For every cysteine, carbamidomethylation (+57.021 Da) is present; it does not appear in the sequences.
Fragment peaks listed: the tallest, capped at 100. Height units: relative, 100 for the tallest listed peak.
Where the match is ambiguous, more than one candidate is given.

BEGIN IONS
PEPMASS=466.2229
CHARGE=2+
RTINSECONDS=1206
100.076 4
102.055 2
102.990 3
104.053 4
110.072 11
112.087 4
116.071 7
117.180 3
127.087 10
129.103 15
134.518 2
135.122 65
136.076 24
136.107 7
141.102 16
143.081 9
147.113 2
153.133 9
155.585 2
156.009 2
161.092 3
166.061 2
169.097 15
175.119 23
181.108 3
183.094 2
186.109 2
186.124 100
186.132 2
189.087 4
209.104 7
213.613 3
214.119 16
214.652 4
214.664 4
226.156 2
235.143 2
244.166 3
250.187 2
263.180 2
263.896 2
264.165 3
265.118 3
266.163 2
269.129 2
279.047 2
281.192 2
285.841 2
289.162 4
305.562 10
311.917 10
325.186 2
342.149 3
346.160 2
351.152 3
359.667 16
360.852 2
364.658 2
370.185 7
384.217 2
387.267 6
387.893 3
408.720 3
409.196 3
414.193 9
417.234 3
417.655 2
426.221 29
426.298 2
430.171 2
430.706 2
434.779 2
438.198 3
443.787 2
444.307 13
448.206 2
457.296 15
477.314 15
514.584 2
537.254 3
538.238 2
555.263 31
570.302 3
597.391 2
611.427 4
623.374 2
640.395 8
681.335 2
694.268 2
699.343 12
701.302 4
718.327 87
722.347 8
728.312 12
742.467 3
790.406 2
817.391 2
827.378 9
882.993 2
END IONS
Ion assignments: imm(E) (102.055) | imm(H) (110.072) | imm(R-17) (112.087) | imm(Y) (136.076) | y1 (175.119) | a2 (186.124) | b2 (214.119) | y4-18^2+ (269.129) | y2 (289.162) | y5-17^2+ (351.152) | y5^2+ (359.667) | y3 (426.221) | int(YEH) (430.171) | y4-18 (537.254) | y4-17 (538.238) | y4 (555.263) | y5-17 (701.302) | y5 (718.327) | y6 (817.391)
Suggested sequence: NVYEHNR, 99%
Mods: none
Theoretical neutral mass: 930.4308 Da
Bonds covered: 6 of 6
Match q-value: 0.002
Protein: Myosin-binding protein C, fast-type (Mybpc2, Q5XKE0)
Location: 976-982
Measured neutral mass: 930.431 Da

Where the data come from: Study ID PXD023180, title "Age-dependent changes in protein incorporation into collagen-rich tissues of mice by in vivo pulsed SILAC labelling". The specimen is from Mus musculus. Experimental condition: treatment: pulsed SILAC heavy lysine diet. Peptides were generated by digestion with trypsin. Fragmentation = HCD.